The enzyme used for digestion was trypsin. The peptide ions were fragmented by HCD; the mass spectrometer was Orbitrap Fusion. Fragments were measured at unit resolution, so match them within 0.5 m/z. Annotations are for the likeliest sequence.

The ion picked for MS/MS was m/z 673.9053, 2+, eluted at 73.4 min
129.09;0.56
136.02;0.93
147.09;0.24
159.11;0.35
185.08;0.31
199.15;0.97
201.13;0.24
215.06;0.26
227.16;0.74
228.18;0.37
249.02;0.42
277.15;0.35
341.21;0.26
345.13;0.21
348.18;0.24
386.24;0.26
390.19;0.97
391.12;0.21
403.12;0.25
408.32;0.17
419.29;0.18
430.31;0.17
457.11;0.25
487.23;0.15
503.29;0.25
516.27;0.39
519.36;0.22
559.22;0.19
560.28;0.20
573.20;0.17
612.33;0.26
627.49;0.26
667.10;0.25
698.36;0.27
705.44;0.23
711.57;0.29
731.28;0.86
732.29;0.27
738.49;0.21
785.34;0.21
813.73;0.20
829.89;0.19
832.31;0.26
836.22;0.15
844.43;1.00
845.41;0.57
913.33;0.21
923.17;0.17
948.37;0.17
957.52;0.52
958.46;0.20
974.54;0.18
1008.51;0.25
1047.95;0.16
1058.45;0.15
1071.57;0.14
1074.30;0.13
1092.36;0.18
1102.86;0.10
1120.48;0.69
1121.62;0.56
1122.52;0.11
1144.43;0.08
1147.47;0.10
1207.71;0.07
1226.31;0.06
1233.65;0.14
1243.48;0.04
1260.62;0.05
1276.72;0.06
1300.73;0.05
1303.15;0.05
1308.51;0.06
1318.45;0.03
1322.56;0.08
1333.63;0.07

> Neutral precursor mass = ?
Multiplying (m/z − 1.00728) by 2 gives a neutral mass of 1345.796 Da.

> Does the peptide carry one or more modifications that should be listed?
No reportable modification.

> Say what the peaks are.
147.09 y1+ +K | 403.12 y3+ +QQ | 516.27 y4+ +L | 731.28 y6+ +SQ | 844.43 y7+ +L | 957.52 y8+ +L | 1120.48 y9+ +Y | 1233.65 y10+ +L | 227.16 b2+ +IL | 390.19 b3+ +Y | 503.29 b4+ +L | 129.09 y1-H2O+ | 386.24 y3-NH3+ | 199.15 a2+ | 136.02 Y immonium | 391.12 b3+ M+1 | 732.29 y6+ M+1 | 845.41 y7+ M+1 | 958.46 y8+ M+1 | 1121.62 y9+ M+1

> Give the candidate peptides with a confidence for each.
ILYLLSQLQQK
P(correct): 0.99

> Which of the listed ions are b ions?
b2, b3 and b4.

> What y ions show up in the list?
y1, y3, y4, y6, y7, y8, y9 and y10.

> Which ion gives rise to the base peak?
For m/z 844.43, the assignment is y7+: the last 7 residues (LSQLQQK), charge 1+.